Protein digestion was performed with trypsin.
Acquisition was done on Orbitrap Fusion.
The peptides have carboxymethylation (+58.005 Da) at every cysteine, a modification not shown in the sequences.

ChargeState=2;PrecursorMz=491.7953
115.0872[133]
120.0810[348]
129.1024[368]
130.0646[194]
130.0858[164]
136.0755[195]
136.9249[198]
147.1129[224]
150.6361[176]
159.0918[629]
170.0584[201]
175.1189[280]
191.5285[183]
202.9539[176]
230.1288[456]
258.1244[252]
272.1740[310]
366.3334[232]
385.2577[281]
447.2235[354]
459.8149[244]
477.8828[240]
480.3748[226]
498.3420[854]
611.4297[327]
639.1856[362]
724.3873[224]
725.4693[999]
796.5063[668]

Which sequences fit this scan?
WANIILPR, 0.99

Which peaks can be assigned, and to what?
175.1189 [y1], 272.1740 [y2], 385.2577 [y3], 498.3420 [y4], 611.4297 [y5], 725.4693 [y6], 796.5063 [y7], 258.1244 [b2], 230.1288 [a2], 159.0918 [Imm-W]

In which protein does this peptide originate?
Isoamyl acetate-hydrolyzing esterase 1 homolog (IAH1, A0A4X1UDS8), residues 67 to 74; number of other genes with the same peptide: 5.